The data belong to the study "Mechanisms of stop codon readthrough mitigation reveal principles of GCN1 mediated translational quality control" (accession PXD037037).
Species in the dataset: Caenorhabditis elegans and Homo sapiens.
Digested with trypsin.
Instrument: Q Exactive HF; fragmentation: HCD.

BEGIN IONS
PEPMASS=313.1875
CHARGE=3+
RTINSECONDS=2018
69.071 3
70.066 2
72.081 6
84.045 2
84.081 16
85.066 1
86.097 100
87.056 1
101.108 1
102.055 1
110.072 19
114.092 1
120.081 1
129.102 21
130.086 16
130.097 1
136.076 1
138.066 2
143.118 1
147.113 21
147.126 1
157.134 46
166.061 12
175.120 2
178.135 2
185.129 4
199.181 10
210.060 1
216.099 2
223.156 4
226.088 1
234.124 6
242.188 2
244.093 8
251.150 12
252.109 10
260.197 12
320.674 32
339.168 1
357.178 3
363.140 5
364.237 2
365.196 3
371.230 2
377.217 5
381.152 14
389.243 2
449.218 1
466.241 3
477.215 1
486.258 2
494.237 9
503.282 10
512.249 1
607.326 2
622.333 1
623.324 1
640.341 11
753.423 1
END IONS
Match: AIIHNELK (0.99)
PTMs: none; Error: +1.5 ppm; Backbone bonds with an ion: 6 of 7; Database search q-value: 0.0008; Precursor neutral mass: 936.541 Da; Residues whose order the peaks leave open: A1-I2
Marked peaks:
ion	m/z
immonium E-H2O	84.045
immonium K-NH3	84.081
immonium L/I	86.097
immonium N	87.056
immonium K	101.108
immonium E	102.055
immonium H	110.072
y1-H2O	129.102
y1-NH3	130.086
y1	147.113
a2	157.134
b2	185.129
int. NE-CO	216.099
int. IH-CO	223.156
y2-H2O	242.188
int. NE	244.093
int. IH	251.150
int. HN	252.109
y2	260.197
y5^2	320.674
int. NEL-H2O	339.168
int. NEL	357.178
int. HNE-H2O	363.140
int. IIH	364.237
int. IHN	365.196
y3-H2O	371.230
y6^2	377.217
int. HNE	381.152
y3	389.243
y4-NH3	486.258
int. IHNE	494.237
y4	503.282
y5-H2O	622.333
y5	640.341
y6	753.423